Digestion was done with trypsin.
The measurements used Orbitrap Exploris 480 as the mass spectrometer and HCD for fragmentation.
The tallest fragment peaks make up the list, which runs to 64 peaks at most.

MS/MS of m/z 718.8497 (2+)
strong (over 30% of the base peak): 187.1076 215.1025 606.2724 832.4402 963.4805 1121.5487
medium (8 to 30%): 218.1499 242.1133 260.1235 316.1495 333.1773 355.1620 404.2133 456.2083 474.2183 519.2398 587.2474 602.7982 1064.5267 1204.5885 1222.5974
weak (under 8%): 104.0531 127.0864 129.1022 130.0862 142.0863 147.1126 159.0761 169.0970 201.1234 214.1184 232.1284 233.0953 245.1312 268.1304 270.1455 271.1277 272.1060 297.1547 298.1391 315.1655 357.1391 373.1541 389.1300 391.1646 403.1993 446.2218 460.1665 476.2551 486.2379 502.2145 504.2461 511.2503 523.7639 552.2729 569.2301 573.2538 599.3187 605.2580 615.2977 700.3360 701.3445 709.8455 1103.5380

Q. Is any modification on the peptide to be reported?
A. No, none to report.

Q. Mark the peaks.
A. 147.1126 y(1) +K | 218.1499 y(2) +A | 333.1773 y(3) +D | 404.2133 y(4) +A | 519.2398 y(5) +D | 606.2724 y(6) +S | 832.4402 y(8) +IL | 963.4805 y(9) +M | 1064.5267 y(10) +T | 1121.5487 y(11) +G | 1222.5974 y(12) +T | 215.1025 b(2) +DV | 316.1495 b(3) +T | 474.2183 b(5) +GT | 605.2580 b(6) +M | 129.1022 y(1)-H2O | 130.0862 y(1)-NH3 | 201.1234 y(2)-NH3 | 315.1655 y(3)-H2O | 502.2145 y(5)-NH3 | 701.3445 y(7)-H2O | 523.7639 y(10)-H2O^2+ | 1103.5380 y(11)-H2O | 552.2729 y(11)-H2O^2+ | 1204.5885 y(12)-H2O | 602.7982 y(12)-H2O^2+ | 298.1391 b(3)-H2O | 355.1620 b(4)-H2O | 456.2083 b(5)-H2O | 587.2474 b(6)-H2O | 700.3360 b(7)-H2O | 187.1076 a(2) | 446.2218 a(5) | 709.8455 parent-H2O^2+ | 159.0761 int. TG | 233.0953 int. TM | 242.1133 int. TGT-H2O | 245.1312 int. MI | 260.1235 int. TGT | 389.1300 int. SDAD | 391.1646 int. TGTM | 403.1993 int. GTMI | 104.0531 Imm-M

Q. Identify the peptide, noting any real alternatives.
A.
1. DVTGTMILSDADAK [0.99]

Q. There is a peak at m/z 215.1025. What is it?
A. The m/z 215.1025 peak is b(2), meaning the first 2 residues (DV), charge 1+.

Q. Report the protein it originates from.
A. Large ribosomal subunit protein bL35 (rpmI, A1B4C2), residues 43 to 56.

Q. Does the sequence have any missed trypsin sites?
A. There are none.

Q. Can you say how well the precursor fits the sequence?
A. The calculated value is m/z 718.8505, and the resulting error is -1.1 ppm.